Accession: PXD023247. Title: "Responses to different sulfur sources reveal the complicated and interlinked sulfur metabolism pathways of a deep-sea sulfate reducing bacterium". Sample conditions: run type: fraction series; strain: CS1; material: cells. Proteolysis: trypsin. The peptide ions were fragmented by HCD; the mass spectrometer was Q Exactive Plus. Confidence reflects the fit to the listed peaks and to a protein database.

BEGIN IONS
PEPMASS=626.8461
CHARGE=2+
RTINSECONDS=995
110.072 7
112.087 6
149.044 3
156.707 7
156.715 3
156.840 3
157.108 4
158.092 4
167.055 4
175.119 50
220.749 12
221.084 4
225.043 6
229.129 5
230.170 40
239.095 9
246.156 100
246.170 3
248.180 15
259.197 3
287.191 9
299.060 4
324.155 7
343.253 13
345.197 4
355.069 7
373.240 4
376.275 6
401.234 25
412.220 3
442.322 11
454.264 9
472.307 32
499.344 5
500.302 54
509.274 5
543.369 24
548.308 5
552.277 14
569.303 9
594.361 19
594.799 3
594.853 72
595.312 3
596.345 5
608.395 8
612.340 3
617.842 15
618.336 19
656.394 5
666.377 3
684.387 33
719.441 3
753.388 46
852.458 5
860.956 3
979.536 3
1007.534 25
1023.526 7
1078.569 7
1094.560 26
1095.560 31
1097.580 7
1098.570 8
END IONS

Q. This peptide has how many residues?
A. It contains 10 residues.

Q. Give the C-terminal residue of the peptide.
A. That is arginine (R).

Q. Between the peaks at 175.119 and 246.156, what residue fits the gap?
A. Peak-to-peak difference 71.037; matches alanine (A), residue mass 71.037.

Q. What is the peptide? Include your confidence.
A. {"[+229.1629]-GNVPSPPEAR": "99%"}

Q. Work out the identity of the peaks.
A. {"imm. R-NH3": 112.087, "y1-H2O+": 157.108, "y1-NH3+": 158.092, "y1+": 175.119, "y2-NH3+": 229.129, "whole tag": 230.170, "y2+": 246.156, "a1+": 259.197, "b1+": 287.191, "int. PPE": 324.155, "a2+": 373.240, "b2+": 401.234, "a3+": 472.307, "b3+": 500.302, "y5-NH3+": 552.277, "y5+": 569.303, "prec-H2O++": 617.842, "prec-NH3++": 618.336, "a5+": 656.394, "b5-H2O+": 666.377, "b5+": 684.387, "y7+": 753.388, "y8+": 852.458, "a8+": 979.536, "b8+": 1007.534, "b9+": 1078.569}